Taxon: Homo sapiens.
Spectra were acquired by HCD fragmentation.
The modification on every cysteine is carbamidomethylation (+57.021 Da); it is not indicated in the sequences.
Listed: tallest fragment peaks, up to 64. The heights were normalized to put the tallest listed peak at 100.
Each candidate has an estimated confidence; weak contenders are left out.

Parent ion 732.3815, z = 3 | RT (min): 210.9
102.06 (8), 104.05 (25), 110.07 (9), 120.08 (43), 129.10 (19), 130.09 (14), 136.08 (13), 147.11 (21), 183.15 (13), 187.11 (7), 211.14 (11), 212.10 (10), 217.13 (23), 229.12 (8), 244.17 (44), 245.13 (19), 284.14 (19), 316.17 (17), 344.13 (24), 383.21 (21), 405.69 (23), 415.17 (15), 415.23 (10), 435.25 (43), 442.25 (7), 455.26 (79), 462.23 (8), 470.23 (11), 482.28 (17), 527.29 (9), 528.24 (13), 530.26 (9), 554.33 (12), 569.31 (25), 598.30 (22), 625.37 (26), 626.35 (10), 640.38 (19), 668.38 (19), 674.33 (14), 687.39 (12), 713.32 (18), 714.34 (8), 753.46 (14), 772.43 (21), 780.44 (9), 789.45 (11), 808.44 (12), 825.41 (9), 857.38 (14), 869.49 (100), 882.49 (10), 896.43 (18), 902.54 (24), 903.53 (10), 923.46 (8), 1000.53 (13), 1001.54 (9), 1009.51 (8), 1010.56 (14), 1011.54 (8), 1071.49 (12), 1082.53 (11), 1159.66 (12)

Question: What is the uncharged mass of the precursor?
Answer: Applying (m/z − 1.00728) × 3 yields 2194.123 Da.

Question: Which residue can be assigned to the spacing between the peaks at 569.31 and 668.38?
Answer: Observed difference: 99.07. Matching residue: valine (V). Residue mass: 99.07.

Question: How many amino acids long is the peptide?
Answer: Number of residues: 20.

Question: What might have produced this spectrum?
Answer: VSPWVVPMDALMPFAVPNPK
Match probability: 90%

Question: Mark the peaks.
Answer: imm(M) at 104.05 | imm(F) at 120.08 | y1-H2O at 129.10 | y1-NH3 at 130.09 | y1 at 147.11 | b2 at 187.11 | int PN at 212.10 | int PF-CO at 217.13 | y2 at 244.17 | int PF at 245.13 | int PW at 284.14 | int ALM at 316.17 | int PMD at 344.13 | int PWV at 383.21 | int PMDA at 415.17 | int PFAV at 415.23 | y8²⁺ at 435.25 | a4 at 442.25 | y4 at 455.26 | b4 at 470.23 | int PWVV at 482.28 | y5 at 554.33 | b5 at 569.31 | y6 at 625.37 | a6 at 640.38 | b6 at 668.38 | y7 at 772.43 | y8 at 869.49 | y9 at 1000.53 | b10 at 1082.53